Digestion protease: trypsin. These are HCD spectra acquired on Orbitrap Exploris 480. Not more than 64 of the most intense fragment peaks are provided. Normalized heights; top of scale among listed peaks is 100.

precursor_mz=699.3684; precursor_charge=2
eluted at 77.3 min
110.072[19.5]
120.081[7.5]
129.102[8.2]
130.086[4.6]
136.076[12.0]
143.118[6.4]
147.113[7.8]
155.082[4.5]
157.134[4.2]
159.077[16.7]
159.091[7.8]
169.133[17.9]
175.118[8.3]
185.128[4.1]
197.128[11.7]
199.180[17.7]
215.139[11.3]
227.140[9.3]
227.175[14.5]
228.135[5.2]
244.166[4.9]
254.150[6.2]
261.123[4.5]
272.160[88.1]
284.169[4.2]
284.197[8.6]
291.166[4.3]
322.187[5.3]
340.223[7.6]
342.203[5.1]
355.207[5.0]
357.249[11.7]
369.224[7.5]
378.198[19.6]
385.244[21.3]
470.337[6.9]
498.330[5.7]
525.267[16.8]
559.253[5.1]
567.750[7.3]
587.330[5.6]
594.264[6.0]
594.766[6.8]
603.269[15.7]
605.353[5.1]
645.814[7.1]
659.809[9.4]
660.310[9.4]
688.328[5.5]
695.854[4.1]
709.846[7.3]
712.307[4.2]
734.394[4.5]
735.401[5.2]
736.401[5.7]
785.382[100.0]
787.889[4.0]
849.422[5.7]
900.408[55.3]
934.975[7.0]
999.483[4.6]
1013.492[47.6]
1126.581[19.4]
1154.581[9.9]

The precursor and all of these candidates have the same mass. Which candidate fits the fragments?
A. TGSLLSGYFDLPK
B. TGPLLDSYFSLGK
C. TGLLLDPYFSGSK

Answer: C
The counts of b and y ions that match are 5 for A, 2 for B and 13 for C.

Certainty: very strong, 99%
Marked peaks:
ion	m/z
imm. F	120.081
y1-H2O	129.102
y1-NH3	130.086
imm. Y	136.076
y1	147.113
b2	159.077
internal-LL-CO	199.180
internal-LL	227.175
a3	244.166
b3-H2O	254.150
internal-PY	261.123
b3	272.160
internal-GLL	284.197
y3	291.166
internal-LLD	342.203
a4	357.249
y4	378.198
b4	385.244
a5	470.337
b5	498.330
y5	525.267
y6	688.328
y7	785.382
y8	900.408
y9	1013.492
y10	1126.581